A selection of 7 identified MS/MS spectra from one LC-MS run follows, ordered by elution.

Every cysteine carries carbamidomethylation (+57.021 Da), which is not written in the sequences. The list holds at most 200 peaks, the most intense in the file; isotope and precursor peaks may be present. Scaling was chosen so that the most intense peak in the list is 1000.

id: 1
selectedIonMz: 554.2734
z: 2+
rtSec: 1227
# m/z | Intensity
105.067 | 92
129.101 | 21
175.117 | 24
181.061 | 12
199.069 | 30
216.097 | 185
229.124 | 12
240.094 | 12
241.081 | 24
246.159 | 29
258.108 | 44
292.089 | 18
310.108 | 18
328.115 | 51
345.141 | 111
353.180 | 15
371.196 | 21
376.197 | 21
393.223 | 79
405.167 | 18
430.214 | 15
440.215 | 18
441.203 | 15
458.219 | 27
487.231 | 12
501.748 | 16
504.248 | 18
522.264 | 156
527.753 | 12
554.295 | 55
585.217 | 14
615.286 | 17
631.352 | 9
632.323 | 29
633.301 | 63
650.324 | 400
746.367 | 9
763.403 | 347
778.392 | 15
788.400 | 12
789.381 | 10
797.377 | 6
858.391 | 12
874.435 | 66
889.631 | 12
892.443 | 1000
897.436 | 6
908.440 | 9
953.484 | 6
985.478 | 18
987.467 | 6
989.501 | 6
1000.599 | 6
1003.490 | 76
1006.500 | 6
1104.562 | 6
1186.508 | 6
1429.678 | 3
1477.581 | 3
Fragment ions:
* 175.12 = y1 +R
* 246.16 = y2 +A
* 393.22 = y3 +F
* 522.26 = y4 +E
* 650.32 = y5 +Q
* 763.40 = y6 +I
* 892.44 = y7 +E
* 216.10 = b2 +SQ
* 345.14 = b3 +E
* 458.22 = b4 +I
* 229.12 = y2-17
* 376.20 = y3-17
* 504.25 = y4-18
* 632.32 = y5-18
* 633.30 = y5-17
* 746.37 = y6-17
* 874.44 = y7-18
* 1003.49 = y8-17
* 501.75 = y8-18^2
* 199.07 = b2-17
* 328.12 = b3-17
* 440.22 = b4-18
* 441.20 = b4-17
* 240.09 = internal QE-18
* 258.11 = internal QE
Match: SQEIQEFAR (confidence 99%)
Molecular formula: C47H74N14O17 | Precursor error: -3.1 ppm | Residues whose order the peaks leave open: S1-Q2

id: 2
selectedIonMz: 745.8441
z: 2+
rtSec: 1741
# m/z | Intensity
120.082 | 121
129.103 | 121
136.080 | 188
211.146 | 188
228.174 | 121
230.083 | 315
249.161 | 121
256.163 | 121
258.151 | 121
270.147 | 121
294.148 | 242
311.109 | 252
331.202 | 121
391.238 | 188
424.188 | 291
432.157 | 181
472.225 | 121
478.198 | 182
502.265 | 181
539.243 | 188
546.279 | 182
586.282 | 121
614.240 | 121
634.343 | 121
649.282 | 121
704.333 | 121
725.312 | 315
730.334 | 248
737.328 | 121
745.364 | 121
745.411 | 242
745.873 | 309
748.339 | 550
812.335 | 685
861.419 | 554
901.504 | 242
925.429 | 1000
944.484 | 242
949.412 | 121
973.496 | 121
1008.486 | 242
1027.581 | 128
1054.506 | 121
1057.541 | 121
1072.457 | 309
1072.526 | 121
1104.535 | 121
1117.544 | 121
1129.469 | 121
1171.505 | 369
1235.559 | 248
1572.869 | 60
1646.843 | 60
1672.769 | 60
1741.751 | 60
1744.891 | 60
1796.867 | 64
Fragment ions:
* 294.15 = y2 +M(+15.99)K
* 539.24 = y5 +SGT
* 725.31 = y7 +DA
* 812.34 = y8 +S
* 925.43 = y9 +I
* 1072.46 = y10 +M(+15.99)
* 256.16 = b3 +AAL
* 129.10 = y1-18
* 748.34 = y8-64
* 861.42 = y9-64
* 502.27 = b5-64
* 228.17 = a3
* 737.33 = p-17^2
* 424.19 = internal LYM(+15.99)
Match: AALYM(+15.99)ISDASGTM(+15.99)K (confidence 99%)
Molecular formula: C62H103N15O23S2 | Precursor error: -3.8 ppm | Residues whose order the peaks leave open: A1-L3, D8-A9, S10-T12, M13-K14

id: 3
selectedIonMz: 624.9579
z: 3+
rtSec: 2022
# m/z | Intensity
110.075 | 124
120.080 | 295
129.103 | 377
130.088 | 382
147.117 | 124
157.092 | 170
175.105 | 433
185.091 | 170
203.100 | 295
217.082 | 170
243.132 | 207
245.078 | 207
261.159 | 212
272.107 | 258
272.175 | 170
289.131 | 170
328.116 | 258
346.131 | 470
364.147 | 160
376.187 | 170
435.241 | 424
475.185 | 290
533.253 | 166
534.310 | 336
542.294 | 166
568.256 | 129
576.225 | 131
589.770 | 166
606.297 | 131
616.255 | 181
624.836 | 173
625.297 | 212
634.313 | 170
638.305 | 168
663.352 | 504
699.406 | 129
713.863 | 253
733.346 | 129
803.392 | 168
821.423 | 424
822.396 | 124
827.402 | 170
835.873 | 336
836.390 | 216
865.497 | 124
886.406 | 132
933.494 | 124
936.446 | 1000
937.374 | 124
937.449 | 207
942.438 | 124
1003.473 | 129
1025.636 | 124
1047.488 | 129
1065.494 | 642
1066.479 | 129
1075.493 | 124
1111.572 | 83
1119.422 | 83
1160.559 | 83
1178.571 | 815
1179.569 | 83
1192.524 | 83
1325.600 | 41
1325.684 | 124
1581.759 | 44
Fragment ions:
* 435.24 = y3 +CKK
* 534.31 = y4 +V
* 663.35 = y5 +E
* 821.42 = y7 +SA
* 936.45 = y8 +D
* 1065.49 = y9 +E
* 533.25 = y9^2
* 1178.57 = y10 +L
* 713.86 = y12^2 +TF
* 835.87 = y14^2 +ED
* 886.41 = y15^2 +T
* 203.10 = b2 +TT
* 129.10 = y1-18
* 130.09 = y1-17
* 1047.49 = y9-18
* 1160.56 = y10-18
* 185.09 = b2-18
* 1192.52 = b11-18
* 175.11 = a2
* 217.08 = internal DT
* 245.08 = internal ED
* 261.16 = internal FL
* 120.08 = imm(F)
* 937.45 = y8 13C
* 1179.57 = y10 13C
Match: TTEDTFLEDSAEVCKK (confidence 99%)
Molecular formula: C78H125N19O32S | Precursor error: +3.2 ppm | Residues whose order the peaks leave open: E3-D4, T5-F6, S10-A11, C14-K16

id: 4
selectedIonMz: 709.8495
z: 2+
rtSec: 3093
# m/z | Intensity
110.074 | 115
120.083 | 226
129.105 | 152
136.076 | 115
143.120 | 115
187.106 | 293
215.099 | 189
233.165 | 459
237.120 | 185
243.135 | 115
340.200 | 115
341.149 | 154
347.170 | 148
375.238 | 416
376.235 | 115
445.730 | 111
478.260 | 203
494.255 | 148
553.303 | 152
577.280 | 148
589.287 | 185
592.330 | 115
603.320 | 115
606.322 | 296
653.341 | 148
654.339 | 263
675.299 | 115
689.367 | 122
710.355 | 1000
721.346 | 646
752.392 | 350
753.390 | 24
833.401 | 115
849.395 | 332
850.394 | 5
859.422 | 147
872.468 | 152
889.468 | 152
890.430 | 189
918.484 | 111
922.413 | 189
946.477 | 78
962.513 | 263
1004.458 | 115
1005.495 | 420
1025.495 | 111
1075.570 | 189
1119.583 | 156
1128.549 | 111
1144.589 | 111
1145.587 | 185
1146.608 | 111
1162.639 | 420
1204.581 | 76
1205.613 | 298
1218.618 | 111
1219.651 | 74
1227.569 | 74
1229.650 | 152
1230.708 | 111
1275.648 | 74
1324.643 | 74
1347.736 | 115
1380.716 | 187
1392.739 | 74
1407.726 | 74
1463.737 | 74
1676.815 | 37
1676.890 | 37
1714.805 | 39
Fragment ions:
* 375.24 = y3 +SLR
* 752.39 = y6 +VYD
* 889.47 = y7 +H
* 1004.46 = y8 +D
* 1204.58 = y10 +SL
* 215.10 = b2 +DV
* 187.11 = a2
* 110.07 = imm(H)
* 136.08 = imm(Y)
* 753.39 = y6 13C
Match: DVSLDHVYDSLR (confidence 90%)
Molecular formula: C61H95N17O22 | Precursor error: +0.5 ppm | Residues whose order the peaks leave open: D1-V2, S3-L4, V7-D9, S10-R12

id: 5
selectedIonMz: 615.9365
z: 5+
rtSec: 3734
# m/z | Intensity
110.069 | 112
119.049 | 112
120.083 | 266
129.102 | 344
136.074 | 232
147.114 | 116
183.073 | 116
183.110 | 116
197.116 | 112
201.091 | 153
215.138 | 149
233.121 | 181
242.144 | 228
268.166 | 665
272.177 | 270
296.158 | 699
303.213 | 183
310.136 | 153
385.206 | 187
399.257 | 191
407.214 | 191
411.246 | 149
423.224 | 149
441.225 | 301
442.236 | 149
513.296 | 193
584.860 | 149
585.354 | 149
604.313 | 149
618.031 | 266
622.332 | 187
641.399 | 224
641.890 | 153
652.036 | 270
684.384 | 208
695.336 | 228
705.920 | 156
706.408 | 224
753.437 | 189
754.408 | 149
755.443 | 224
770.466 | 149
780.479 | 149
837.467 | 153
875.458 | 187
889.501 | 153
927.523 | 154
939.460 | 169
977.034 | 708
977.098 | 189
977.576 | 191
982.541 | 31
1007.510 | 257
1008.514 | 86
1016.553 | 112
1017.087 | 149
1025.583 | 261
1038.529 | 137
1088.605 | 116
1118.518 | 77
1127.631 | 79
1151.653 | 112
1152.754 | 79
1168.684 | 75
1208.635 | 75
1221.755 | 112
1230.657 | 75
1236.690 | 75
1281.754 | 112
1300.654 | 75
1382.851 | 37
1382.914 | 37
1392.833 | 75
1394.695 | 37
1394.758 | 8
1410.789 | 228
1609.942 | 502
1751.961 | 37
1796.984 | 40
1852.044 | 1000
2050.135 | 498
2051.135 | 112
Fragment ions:
* 272.18 = y2 +PR
* 399.26 = y6^2
* 1168.68 = y9 +LEE
* 1281.75 = y10 +I
* 641.40 = y10^2
* 1410.79 = y11 +E
* 705.92 = y11^2
* 1609.94 = y13 +AK
* 1852.04 = y16 +GGQ
* 618.03 = y16^3
* 977.03 = y17^2 +T
* 2050.14 = y18 +P
* 1025.58 = y18^2
* 201.09 = b2 +EA
* 442.24 = b4 +IQ
* 939.46 = b9
* 411.25 = y3-17
* 780.48 = y6-17
* 1151.65 = y9-17
* 889.50 = y15-17^2
* 1016.55 = y18-18^2
* 1088.61 = y20-18^2
* 183.07 = b2-18
* 296.16 = b3-18
* 622.33 = b6-18
* 2051.14 = y18 13C
Match: EAIQPTLEGSPTGGQAKEILEELQKRPR (confidence 90%)
Molecular formula: C132H223N39O45 | Precursor error: +3.3 ppm | Residues whose order the peaks leave open: E1-A2, I3-Q4, P5-G9, G13-Q15, A16-K17, L20-E22, L23-R26, P27-R28

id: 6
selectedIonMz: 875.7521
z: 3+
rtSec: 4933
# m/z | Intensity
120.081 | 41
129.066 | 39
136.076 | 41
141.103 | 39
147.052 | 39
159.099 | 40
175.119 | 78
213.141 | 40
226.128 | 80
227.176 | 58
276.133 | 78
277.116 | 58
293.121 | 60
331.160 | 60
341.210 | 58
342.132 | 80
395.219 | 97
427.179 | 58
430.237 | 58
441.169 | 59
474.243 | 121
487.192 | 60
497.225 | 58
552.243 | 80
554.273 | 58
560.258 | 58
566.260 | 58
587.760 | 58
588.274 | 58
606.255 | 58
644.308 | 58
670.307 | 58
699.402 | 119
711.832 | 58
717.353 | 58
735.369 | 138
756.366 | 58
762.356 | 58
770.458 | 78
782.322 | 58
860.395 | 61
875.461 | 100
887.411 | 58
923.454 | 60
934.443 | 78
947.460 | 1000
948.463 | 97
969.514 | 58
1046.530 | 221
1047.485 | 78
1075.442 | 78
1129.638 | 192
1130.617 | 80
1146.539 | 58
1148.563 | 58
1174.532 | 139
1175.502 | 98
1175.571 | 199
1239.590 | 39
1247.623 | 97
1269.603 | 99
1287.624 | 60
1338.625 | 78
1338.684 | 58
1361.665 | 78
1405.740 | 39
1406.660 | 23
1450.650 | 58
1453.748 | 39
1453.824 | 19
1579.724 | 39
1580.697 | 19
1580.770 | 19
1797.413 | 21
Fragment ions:
* 175.12 = y1 +R
* 735.37 = y6
* 947.46 = y8 +PD
* 1046.53 = y9 +V
* 1175.57 = y10 +E
* 1338.63 = y11 +Y
* 552.24 = b10^2
* 1174.53 = b11 +A
* 587.76 = b11^2
* 1287.62 = b12 +I
* 644.31 = b12^2
* 1450.65 = b13 +Y
* 1579.72 = b14 +E
* 717.35 = y12-18^2
* 1269.60 = b12-18
* 276.13 = internal GFA
* 277.12 = internal EF
* 342.13 = internal PDE
* 120.08 = imm(F)
* 136.08 = imm(Y)
* 948.46 = y8 13C
Match: VGEDM(+15.99)HTIGFAIYEVPDEFVGQR (confidence 90%)
Molecular formula: C117H173N29O38S | Precursor error: +4.9 ppm | Residues whose order the peaks leave open: V1-F10, P16-D17, E18-Q22

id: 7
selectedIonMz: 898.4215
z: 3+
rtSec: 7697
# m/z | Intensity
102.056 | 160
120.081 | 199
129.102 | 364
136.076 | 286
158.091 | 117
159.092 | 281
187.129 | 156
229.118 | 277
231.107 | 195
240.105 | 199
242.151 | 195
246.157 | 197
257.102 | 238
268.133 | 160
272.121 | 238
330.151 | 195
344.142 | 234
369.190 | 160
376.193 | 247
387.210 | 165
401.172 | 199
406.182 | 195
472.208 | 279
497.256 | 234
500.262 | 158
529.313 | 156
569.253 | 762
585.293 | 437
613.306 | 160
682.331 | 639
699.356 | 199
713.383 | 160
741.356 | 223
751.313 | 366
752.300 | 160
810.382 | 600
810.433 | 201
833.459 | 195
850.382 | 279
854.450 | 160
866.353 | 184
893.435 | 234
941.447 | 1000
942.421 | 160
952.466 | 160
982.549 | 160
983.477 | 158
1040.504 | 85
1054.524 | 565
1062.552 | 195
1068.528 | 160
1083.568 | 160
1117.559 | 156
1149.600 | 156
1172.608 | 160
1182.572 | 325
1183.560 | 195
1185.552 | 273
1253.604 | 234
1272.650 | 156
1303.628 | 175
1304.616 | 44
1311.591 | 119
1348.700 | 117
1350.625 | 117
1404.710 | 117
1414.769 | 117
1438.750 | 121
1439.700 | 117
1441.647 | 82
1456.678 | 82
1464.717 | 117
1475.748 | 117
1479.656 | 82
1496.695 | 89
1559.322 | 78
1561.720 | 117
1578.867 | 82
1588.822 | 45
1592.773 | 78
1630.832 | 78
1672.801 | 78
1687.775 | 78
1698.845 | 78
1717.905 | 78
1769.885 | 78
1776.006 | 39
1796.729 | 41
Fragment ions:
* 246.16 = y2 +AR
* 406.18 = y3 +C
* 682.33 = y5 +LY
* 810.38 = y6 +Q
* 272.12 = b3 +GVD
* 854.45 = b8
* 158.09 = y1-17
* 952.47 = b9-17
* 129.10 = a2
* 344.14 = internal DLD
* 136.08 = imm(Y)
Match: GVDLDQLLDM(+15.99)SYEQLM(+15.99)QLYCAR (confidence 90%)
Molecular formula: C114H181N29O40S3 | Precursor error: +9.1 ppm | Residues whose order the peaks leave open: G1-D3, L4-L8, D9-M16, L18-Y19, A21-R22

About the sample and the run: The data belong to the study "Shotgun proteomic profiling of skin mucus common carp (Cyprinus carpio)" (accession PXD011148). Sample: Cyprinus carpio. Conditions of this sample: material: skin mucus; treatment: Ichthyophthirius multifiliis exposure by cohabitation; time: 1 day post-exposure; group: exposed 1 day. The digestion used trypsin. MS/MS acquired on TripleTOF 5600.